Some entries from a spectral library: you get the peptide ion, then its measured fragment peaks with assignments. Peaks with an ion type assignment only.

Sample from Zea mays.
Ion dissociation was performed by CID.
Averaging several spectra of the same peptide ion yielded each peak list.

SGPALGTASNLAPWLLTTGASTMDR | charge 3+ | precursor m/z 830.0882
1323.6523  90 (b14+)
1165.5710  134 (y11+)
1052.4911  508 (y10+)
1040.5251  574 (b12+)
1024.5000  101 (b12-NH3+ isotope)
1023.5138  257 (b12-NH3+)
1022.5143  159 (b12-H2O+)
969.4828  243 (b11+)
939.4055  723 (y9+)
856.3986  116 (b10+)
838.3569  557 (y8+)
737.3140  999 (y7+)
724.8483  291 (y13++)
724.3527  92 (b9-H2O+)
680.2903  230 (y6+)
637.3204  145 (b8-H2O+)
609.2484  223 (y5+)
522.2237  95 (y4+)
427.2349  75 (b5+ isotope)
426.2240  149 (b5+)
398.2300  97 (a5+)
397.2158  150 (internal-PWL)
313.1480  106 (b4+)
284.1306  150 (internal-PW)
How sure: 0.99

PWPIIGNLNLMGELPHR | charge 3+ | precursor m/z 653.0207
1293.6693  135 (y11+)
1005.5401  168 (b9+)
988.5182  142 (b9-NH3+)
952.5062  94 (y8+)
839.4080  830 (y7+)
837.4445  578 (y15++)
828.9302  121 (y15-NH3++)
789.4040  108 (y14++ isotope)
788.9146  132 (y14++)
780.4016  150 (y14-NH3++)
778.4106  646 (b7+)
732.3840  150 (y13++)
708.3678  999 (y6+)
665.3705  100 (b6+ isotope)
664.3774  116 (b6+)
522.3007  120 (y4+)
494.2712  283 (b4+)
420.1996  125 (y7++)
409.2198  376 (y3+)
284.1348  232 (b2+)
How sure: 0.99

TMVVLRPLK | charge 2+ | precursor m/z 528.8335
955.5977  76 (y8+)
910.5409  46 (b8+)
882.5417  35 (a8+)
824.5595  999 (y7+)
807.5341  62 (y7-NH3+)
725.4919  833 (y6+)
708.4659  58 (y6-NH3+)
700.4060  63 (b6+)
626.4253  444 (y5+)
609.4039  43 (y5-NH3+)
513.3419  128 (y4+)
496.3156  26 (y4-NH3+)
478.3018  46 (y8++)
468.3198  55 (internal-VVLR)
431.2271  26 (b4+)
412.7822  67 (y7++)
369.2539  34 (internal-VLR)
357.2417  52 (y3+)
332.1592  81 (b3+)
233.0913  90 (b2+)
205.0962  71 (a2+)
How sure: 0.99

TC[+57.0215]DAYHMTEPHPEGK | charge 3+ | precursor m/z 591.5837
1162.5206  106 (y10+)
1091.3643  100 (b9-H2O+)
1025.4603  235 (y9+)
980.3456  121 (b8+)
894.4233  287 (y8+)
861.2922  78 (b7-H2O+)
836.3383  375 (y14++)
793.3729  153 (y7+)
756.3187  999 (y13++)
747.8232  131 (y13-NH3++)
664.3349  630 (y6+)
585.9122  186 (parent-NH3+++)
581.7647  102 (y10++)
550.2578  91 (y5-NH3+)
549.2665  110 (y5-H2O+)
510.1566  164 (internal-C[+57.0215]DAY)
430.2182  543 (y4+)
412.2102  120 (y4-H2O+)
377.1146  165 (b3+)
374.6321  102 (b6++)
372.1658  108 (internal-AYH)
332.6681  318 (y6++)
How sure: 0.99